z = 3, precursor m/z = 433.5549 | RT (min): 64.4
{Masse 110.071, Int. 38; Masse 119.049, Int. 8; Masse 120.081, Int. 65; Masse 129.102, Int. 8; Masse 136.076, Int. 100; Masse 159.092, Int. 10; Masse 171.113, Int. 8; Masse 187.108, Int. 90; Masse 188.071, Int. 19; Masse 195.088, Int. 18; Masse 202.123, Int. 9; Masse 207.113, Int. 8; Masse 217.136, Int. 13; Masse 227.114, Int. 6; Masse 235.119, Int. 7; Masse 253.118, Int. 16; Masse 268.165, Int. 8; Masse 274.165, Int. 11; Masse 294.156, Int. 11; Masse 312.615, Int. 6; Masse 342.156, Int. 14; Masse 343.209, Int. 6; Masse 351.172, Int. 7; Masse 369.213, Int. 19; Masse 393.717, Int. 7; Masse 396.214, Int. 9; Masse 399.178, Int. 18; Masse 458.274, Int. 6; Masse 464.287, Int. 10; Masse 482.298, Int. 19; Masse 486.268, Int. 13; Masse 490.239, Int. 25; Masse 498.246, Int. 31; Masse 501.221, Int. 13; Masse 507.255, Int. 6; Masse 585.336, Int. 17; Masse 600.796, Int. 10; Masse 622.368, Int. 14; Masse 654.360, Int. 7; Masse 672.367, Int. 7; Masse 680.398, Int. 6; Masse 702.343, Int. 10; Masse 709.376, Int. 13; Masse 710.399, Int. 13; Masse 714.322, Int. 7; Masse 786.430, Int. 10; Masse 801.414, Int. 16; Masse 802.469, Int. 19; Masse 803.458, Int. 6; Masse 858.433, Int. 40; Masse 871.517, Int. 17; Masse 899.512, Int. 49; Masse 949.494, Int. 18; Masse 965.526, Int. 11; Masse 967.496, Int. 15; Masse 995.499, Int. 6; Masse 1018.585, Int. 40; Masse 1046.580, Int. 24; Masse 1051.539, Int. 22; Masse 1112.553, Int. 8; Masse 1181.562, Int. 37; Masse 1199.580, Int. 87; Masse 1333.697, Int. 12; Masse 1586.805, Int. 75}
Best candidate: VSRLESEVGHW, probability 0.99
Elemental formula: C57H87N17O18
Monoisotopic mass: 1297.6415 Da
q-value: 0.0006
Protein: Thyroid receptor-interacting protein 11 (TRIP11, Q15643)
Organism: Homo sapiens
Neutral mass: 1297.643 Da
Fragment assignments: 110.071 imm H; 159.092 imm W; 187.108 b2; 294.156 int(VGH); 342.156 y2; 343.209 b3; 399.178 y3; 486.268 int(SRLE); 498.246 y4; 585.336 b5; 654.360 b6-H2O; 672.367 b6; 714.322 y6; 801.414 b7; 1112.553 y9; 1181.562 y10-H2O; 1199.580 y10

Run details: The sample originates from Homo sapiens. Sample details: material: primary tumor tissue (colon); clinical group: colorectal adenocarcinoma; extract: HLA class I peptides (W6/32 immunoprecipitation). Prep note: protease digestion skipped. Instrument used: Orbitrap Ascend.